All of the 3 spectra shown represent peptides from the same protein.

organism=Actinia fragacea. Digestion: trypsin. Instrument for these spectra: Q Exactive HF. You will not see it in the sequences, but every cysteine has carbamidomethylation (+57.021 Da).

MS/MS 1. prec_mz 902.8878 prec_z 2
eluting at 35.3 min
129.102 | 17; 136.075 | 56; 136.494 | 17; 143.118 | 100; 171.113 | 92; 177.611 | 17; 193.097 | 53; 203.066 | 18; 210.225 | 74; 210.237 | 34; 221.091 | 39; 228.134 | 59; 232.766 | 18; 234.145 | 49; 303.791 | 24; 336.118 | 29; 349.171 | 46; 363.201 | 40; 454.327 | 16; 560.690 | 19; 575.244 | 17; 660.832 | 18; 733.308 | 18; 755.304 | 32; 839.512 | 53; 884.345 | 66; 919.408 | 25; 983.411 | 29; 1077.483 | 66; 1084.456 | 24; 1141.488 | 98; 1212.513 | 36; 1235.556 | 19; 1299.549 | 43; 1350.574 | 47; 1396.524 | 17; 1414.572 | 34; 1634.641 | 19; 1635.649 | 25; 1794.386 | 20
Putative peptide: AVGYDSAGTVECM[Oxidation]VDSK
Probability correct: 0.99
Other possibilities: -
Explained peaks: [(129.10, "y1-H2O"), (136.08, "immonium Y"), (143.12, "a2"), (171.11, "b2"), (193.10, "GY-CO internal"), (203.07, "DS internal"), (221.09, "GY internal"), (228.13, "b3"), (234.15, "y2"), (336.12, "GYD internal"), (349.17, "y3"), (575.24, "b6-H2O"), (755.30, "y6"), (884.35, "y7"), (983.41, "y8"), (1077.48, "y10-CH4SO"), (1084.46, "y9"), (1141.49, "y10"), (1212.51, "y11"), (1235.56, "y12-CH4SO"), (1299.55, "y12"), (1350.57, "y13-CH4SO"), (1414.57, "y13"), (1634.64, "y15"), (1635.65, "y15 isotope")]

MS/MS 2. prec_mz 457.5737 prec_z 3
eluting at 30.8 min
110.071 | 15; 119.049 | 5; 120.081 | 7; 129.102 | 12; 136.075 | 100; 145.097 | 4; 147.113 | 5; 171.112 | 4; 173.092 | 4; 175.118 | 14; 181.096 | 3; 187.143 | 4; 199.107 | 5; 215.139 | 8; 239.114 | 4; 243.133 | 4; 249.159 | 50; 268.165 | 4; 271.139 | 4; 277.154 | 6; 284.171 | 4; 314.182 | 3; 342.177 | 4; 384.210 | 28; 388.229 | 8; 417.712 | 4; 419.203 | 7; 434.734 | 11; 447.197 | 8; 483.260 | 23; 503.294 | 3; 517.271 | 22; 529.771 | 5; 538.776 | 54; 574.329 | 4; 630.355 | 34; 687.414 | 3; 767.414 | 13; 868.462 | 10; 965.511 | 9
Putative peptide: YIEPTHLENVR
Probability correct: 0.99
Other possibilities: -
Explained peaks: [(110.07, "immonium H"), (136.08, "immonium Y"), (171.11, "PT-CO internal"), (175.12, "y1"), (181.10, "PT-H2O internal"), (199.11, "PT internal"), (215.14, "IE-CO internal"), (239.11, "TH internal"), (243.13, "IE internal"), (249.16, "a2"), (277.15, "b2"), (384.21, "y6²⁺"), (388.23, "y3"), (434.73, "y7²⁺"), (483.26, "y8²⁺"), (517.27, "y4"), (538.78, "y9-H2O²⁺"), (630.36, "y5"), (767.41, "y6"), (868.46, "y7"), (965.51, "y8")]

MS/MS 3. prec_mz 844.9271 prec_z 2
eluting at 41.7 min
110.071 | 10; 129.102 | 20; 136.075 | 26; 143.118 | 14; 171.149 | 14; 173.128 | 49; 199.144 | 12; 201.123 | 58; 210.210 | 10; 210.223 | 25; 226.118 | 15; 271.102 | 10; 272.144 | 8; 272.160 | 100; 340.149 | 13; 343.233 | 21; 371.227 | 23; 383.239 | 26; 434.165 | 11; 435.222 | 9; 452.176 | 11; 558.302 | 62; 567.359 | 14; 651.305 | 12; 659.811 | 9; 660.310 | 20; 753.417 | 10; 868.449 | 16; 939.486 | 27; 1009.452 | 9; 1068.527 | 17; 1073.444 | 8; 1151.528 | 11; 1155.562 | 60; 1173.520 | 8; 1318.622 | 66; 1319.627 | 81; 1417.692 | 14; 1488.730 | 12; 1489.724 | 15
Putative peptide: TVAVYSEADADALHVK
Probability correct: 0.99
Other possibilities: -
Explained peaks: [(110.07, "immonium H"), (129.10, "y1-H2O"), (136.08, "immonium Y"), (173.13, "a2"), (201.12, "b2"), (272.16, "b3"), (343.23, "a4"), (371.23, "b4"), (383.24, "y3"), (567.36, "y5"), (651.31, "y12-NH3²⁺"), (659.81, "y12²⁺"), (753.42, "y7"), (868.45, "y8"), (939.49, "y9"), (1068.53, "y10"), (1155.56, "y11"), (1318.62, "y12"), (1319.63, "y12 isotope"), (1417.69, "y13"), (1488.73, "y14"), (1489.72, "y14 isotope")]

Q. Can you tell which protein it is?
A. Propionyl-CoA carboxylase alpha chain, mitochondrial (LOC116286391, A0A6P8GWY6, Actinia tenebrosa).

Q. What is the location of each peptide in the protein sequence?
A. TVAVYSEADADALHVK (73-88), AVGYDSAGTVECMVDSK (310-326), YIEPTHLENVR (404-414).

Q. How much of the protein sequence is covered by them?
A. 44 of 718 residues, which is 6%.